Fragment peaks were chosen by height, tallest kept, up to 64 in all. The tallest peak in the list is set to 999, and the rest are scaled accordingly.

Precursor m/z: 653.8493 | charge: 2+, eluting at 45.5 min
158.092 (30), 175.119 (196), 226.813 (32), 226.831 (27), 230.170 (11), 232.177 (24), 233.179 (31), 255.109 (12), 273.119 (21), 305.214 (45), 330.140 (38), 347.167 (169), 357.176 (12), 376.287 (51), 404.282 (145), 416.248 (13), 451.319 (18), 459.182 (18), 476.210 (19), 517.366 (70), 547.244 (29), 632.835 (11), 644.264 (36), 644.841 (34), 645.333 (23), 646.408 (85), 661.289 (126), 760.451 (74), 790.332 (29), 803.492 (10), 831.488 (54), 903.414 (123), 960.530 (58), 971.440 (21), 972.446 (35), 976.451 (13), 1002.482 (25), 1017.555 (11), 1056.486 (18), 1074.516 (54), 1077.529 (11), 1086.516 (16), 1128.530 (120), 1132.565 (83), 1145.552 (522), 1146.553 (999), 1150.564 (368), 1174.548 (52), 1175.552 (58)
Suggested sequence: (+304.21)-VLENAEGDR (prob. 99%)
Modified residues: a TMTpro tag on the N-terminus
Matched intensity: 37%
Bond coverage: 8 of 8
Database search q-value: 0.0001
Precursor neutral mass: 1305.684 Da
Peak labels:
ion	m/z
y1	175.119
y3	347.167
y4	476.210
y5	547.244
y6	661.289
y7	790.332
y8	903.414
b1	404.282
b2	517.366
b3	646.408
b4	760.451
b5	831.488
b6	960.530
b7	1017.555
y1-NH3	158.092
y2-NH3	273.119
y3-NH3	330.140
y4-NH3	459.182
y6-NH3	644.264
a1	376.287
a5	803.492
p-H2O++	644.841
p-NH3++	645.333
internal-LEN	357.176
whole tag	305.214

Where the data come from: The enzyme used for digestion was trypsin. For these measurements the instrument was Orbitrap Fusion Lumos.